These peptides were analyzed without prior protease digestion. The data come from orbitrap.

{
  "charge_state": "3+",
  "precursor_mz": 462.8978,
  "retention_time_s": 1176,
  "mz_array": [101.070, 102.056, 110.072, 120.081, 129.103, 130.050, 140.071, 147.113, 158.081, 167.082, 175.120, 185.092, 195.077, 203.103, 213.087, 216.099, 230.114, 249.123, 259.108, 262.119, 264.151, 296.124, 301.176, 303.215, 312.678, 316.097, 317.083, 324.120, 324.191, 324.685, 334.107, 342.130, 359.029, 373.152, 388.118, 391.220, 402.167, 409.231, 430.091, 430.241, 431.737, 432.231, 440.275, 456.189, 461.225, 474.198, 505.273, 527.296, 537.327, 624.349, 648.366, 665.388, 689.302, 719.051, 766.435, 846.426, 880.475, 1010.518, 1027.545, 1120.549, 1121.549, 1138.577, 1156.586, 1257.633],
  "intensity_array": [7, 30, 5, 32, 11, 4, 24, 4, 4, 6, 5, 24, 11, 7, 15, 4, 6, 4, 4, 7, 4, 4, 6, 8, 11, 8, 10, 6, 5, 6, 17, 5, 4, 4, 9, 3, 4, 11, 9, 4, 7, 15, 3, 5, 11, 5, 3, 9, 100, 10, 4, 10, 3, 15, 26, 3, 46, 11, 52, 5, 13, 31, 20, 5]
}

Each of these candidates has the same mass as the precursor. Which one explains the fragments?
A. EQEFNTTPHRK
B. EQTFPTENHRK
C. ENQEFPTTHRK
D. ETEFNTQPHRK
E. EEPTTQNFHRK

Answer: D

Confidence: secure, 99%
Labelled peaks:
- 147.113: y1
- 303.215: y2
- 440.275: y3
- 537.327: y4
- 665.388: y5
- 766.435: y6
- 880.475: y7
- 1027.545: y8
- 1156.586: y9
- 1257.633: y10
- 129.103: y1-H2O
- 648.366: y5-NH3
- 324.685: y5-NH3^2+
- 431.737: y7-H2O^2+
- 432.231: y7-NH3^2+
- 1010.518: y8-NH3
- 505.273: y8-H2O^2+
- 1138.577: y9-H2O
- 213.087: b2-H2O
- 342.130: b3-H2O
- 102.056: a1
- 203.103: a2
- 216.099: int. NT
- 230.114: int. TQ
- 262.119: int. FN
- 391.220: int. PHR
- 110.072: Imm-H
- 120.081: Imm-F